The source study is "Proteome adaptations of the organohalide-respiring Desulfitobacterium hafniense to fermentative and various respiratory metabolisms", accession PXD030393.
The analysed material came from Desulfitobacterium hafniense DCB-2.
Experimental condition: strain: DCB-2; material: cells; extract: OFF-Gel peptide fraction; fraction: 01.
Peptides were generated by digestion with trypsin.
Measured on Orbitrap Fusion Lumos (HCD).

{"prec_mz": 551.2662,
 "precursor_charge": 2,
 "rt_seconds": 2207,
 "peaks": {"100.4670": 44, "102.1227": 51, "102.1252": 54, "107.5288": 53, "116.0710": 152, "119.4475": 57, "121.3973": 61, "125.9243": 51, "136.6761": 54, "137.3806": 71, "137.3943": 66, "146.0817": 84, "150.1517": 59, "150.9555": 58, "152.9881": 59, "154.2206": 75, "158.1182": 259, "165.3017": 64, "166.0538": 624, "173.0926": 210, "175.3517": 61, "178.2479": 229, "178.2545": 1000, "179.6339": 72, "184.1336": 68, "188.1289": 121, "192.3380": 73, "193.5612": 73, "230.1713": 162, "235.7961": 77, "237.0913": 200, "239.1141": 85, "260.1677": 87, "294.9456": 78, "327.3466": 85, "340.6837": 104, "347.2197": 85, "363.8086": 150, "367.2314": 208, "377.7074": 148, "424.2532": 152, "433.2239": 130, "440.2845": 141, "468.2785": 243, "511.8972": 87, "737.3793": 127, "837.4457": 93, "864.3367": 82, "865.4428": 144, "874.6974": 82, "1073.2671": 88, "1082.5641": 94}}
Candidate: (tmt)-HTPDGQAM(ox) (very high)
PTMs: a TMT 6/10/11-plex tag on the N-terminus and oxidation on M8
Molecular formula: C42[13C]4H73N12[15N]O16S
Calculated monoisotopic mass: 1100.5123 Da
From protein: GMP synthase [glutamine-hydrolyzing] (guaA, B8FNW7)
Protein positions: 174-181
Organism: Desulfitobacterium hafniense
Observed mass: 1100.518 Da
Peptide ends: one end was not made by the enzyme
Residues whose order the peaks leave open: P3-D4
Marked peaks: 166.0538 -> y1, 468.2785 -> b2, 173.0926 -> y2-CH4SO, 367.2314 -> b1, 237.0913 -> y2, 230.1713 -> tag ion, 865.4428 -> b6, 440.2845 -> a2, 433.2239 -> b6++, 737.3793 -> b5, 340.6837 -> b4++, 837.4457 -> a6